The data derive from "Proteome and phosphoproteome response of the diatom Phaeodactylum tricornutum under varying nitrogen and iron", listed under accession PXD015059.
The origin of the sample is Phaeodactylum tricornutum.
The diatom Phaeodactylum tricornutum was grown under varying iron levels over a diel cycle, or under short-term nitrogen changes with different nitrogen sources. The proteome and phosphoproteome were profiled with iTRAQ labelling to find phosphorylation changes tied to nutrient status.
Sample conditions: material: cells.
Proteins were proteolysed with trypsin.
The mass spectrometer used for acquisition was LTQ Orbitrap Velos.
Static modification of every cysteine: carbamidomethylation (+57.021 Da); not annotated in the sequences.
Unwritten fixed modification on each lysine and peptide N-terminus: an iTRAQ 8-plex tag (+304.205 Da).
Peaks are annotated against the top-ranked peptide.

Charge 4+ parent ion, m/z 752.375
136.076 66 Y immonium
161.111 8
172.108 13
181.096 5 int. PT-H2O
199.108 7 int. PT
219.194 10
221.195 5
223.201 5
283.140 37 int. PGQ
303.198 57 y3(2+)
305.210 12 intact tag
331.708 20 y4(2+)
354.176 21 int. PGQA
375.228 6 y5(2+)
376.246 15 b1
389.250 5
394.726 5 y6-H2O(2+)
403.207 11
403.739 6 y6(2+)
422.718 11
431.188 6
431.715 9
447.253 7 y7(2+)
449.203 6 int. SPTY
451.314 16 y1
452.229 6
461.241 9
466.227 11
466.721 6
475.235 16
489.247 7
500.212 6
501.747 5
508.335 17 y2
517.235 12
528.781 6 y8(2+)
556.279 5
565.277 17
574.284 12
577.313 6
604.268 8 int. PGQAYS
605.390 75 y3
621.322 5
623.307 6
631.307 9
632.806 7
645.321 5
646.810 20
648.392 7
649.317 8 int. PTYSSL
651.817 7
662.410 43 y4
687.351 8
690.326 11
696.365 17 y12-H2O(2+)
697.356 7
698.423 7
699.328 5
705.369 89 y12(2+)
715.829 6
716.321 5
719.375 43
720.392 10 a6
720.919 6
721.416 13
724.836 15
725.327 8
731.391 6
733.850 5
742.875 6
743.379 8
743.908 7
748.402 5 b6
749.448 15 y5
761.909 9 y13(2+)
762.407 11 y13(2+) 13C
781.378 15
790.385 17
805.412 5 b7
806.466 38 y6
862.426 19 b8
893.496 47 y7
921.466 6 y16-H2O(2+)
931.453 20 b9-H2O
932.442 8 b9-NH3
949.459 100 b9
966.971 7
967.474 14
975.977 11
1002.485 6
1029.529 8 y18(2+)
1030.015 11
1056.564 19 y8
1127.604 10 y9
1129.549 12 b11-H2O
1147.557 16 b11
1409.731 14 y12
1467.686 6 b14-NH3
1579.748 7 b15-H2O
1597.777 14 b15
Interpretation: ASNGGGGGSPTYSSLPGQAYSGSGPGK
Estimated confidence: 0.99
Close rivals: none close
Elemental formula: C114[13C]14H200N36[15N]2O45 | Calculated monoisotopic mass: 3005.4940 Da | Backbone bonds with an ion: 17 of 26 | Source protein: Uncharacterized protein (PHATRDRAFT_49957, B7GCF7) | Location: 273-299 | Protein's organism: Phaeodactylum tricornutum | Order not shown by the fragments: S2-G6, P10-T11, Y12-S14, P16-Q18